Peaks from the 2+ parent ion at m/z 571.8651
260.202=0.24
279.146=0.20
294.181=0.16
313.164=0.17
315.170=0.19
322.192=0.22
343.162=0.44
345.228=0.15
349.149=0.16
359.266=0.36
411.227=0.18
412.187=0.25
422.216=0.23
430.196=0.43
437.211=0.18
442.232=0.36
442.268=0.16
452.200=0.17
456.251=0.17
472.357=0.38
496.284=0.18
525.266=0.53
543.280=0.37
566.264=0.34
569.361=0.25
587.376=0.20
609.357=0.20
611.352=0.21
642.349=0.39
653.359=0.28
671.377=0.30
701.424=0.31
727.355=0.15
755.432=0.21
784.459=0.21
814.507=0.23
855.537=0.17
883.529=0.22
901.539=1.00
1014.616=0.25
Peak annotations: 260.202 y2, 315.170 internal SIN, 343.162 internal IND, 359.266 y3, 430.196 internal SIND, 442.232 internal NDLV, 442.268 b8²⁺, 472.357 y4, 569.361 y5-H2O, 587.376 y5, 653.359 b6-H2O, 671.377 b6, 701.424 y6, 784.459 b7, 814.507 y7, 855.537 a8, 883.529 b8, 901.539 y8, 1014.616 y9
Candidates:
1. KISINDLVIK, 0.99
Modified residues: none
Precursor error: +7.5 ppm
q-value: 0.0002
Order not shown by the fragments: I9-K10

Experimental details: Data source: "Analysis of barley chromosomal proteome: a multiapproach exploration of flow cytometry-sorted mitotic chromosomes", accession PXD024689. Sample origin: Hordeum vulgare. Conditions of this sample: strain: Morex. The protein sample was treated with trypsin for digestion. Tandem mass spectra were obtained on maXis.